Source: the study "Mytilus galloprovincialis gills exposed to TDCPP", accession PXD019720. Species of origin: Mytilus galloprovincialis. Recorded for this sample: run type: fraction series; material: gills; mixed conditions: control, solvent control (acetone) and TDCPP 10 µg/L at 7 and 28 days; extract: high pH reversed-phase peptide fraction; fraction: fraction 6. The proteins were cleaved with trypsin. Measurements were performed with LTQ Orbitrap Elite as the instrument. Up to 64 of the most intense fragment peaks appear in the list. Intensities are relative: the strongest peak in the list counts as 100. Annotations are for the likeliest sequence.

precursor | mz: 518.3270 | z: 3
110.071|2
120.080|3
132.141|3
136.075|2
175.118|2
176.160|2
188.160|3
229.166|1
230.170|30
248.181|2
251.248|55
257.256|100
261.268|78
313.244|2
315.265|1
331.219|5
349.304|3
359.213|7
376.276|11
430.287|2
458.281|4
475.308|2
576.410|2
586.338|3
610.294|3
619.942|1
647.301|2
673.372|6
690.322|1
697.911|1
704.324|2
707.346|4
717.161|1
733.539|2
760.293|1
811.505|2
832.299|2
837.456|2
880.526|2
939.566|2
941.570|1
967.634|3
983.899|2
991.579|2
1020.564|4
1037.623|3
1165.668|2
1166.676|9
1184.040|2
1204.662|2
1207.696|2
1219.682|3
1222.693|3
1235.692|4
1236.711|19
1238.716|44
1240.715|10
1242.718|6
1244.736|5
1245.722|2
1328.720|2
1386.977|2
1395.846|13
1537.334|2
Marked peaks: y_1 376.276 | y_2 733.539 | y_4 967.634 | b_1 359.213 | b_2 458.281 | b_3 586.338 | b_4 673.372 | a_1 331.219 | a_2 430.287 | imm. F 120.080 | whole tag 230.170
Rank 1: [+229.1629]-EVQSFK[+229.1629]K[+229.1629]
Reliability: strong, 90%
Error: -0.1 ppm; Intensity explained: 15%; Bond coverage: 6 of 6; Protein: Uncharacterized protein (MGAL_10B014376, A0A8B6HNV5); Residues: 135-141; Taxon: Mytilus galloprovincialis; Neutral mass: 1551.959 Da; Stretches of unproven order: none